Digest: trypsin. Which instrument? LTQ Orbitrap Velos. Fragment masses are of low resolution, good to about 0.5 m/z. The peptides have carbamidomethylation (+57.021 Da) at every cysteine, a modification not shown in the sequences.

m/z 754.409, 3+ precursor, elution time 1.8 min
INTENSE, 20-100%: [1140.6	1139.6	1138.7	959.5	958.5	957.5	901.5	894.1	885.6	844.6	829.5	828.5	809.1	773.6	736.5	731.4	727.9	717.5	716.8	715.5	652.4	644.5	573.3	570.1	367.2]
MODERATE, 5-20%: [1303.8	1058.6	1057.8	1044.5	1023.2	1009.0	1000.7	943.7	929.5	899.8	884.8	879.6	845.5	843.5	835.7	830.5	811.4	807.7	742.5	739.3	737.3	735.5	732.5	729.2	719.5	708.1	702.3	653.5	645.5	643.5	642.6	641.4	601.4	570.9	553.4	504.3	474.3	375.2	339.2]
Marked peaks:
504.3  y4
731.4  y6 +NL
901.5  y8 +GI
958.5  y9 +G
553.4  y10++ +F
1303.8  y12 +PT
652.4  y12++
716.8  y13++ +E
773.6  y14++ +L
809.1  y15++ +A
894.1  y17++ +VA
1000.7  y19++ +NV
474.3  b4
573.3  b5 +V
644.5  b6 +A
715.5  b7 +A
828.5  b8 +L
957.5  b9 +E
1057.8  b20++
375.2  b3 or y3
844.6  y7 or y16++
943.7  y18++ or b18++
645.5  b6 13C
732.5  y6 13C
829.5  b8 13C
959.5  y9 13C
Ranked matches:
1) FINVVAALEPTFGGINLEDIK as its M+1 isotope (prob. 0.90)
Modified residues: none
Chemical formula: C105H166N24O31
Intensity explained: 51%
Order not shown by the fragments: F1-I2, N3-V4, P10-T11, G14-I15, N16-L17, E18-I20